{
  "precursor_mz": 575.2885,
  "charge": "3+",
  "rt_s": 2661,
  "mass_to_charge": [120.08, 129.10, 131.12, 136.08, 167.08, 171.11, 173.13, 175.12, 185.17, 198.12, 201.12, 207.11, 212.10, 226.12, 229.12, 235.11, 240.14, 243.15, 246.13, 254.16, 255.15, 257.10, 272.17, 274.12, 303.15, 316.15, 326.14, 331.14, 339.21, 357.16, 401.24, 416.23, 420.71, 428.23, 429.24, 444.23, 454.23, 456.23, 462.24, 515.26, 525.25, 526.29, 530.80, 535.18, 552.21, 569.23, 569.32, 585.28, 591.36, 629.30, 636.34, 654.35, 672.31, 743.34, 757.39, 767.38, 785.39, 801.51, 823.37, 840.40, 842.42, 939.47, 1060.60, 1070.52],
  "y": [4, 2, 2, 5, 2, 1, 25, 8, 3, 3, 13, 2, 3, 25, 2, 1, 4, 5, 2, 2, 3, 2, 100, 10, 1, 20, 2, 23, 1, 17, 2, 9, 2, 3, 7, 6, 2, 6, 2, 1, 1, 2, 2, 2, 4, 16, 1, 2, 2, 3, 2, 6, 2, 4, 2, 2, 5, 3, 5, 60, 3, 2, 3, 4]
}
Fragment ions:
  175.12 y1 +R
  272.17 y2 +P
  515.26 y4 +QD
  629.30 y5 +N
  743.34 y6 +N
  840.40 y7 +P
  420.71 y7^2+
  939.47 y8 +V
  1070.52 y9 +M
  201.12 b2 +SL
  316.15 b3 +D
  429.24 b4 +L
  526.29 b5 +P
  654.35 b6 +Q
  785.39 b7 +M
  254.16 y2-18
  255.15 y2-17
  823.37 y7-17
  636.34 b6-18
  767.38 b7-18
  173.13 a2
  401.24 a4
  757.39 a7
  198.12 internal PQ-28
  212.10 internal PN
  226.12 internal PQ
  229.12 internal LD
  326.14 internal PNN
  339.21 internal LPQ
  357.16 internal PQM
  456.23 internal PQMV
  569.23 internal PNNQD
Interpretation: SLDLPQMVPNNQDPR (confidence 99%)
Modifications: none | Monoisotopic mass: 1722.8359 Da | Error: +4.5 ppm | Matched intensity: 75% | Bonds covered: 12 of 14 | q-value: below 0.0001 | Taxon: Gibberella zeae | Neutral mass: 1722.844 Da | Order not fixed by the main ion series: S1-L2, Q12-D13

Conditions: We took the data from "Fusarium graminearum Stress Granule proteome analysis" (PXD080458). Taxon: Fusarium graminearum. Stress granule-enriched fraction separated by SDS-PAGE; bands excised and trypsin digested; EASY-nLC-1000 with PepMap C18, 90 min gradient; Q Exactive, positive mode, data-dependent top-10 HCD. Conditions of this sample: extract: stress granule-enriched fraction. For digestion, trypsin was used. Note that the instrument was Q Exactive.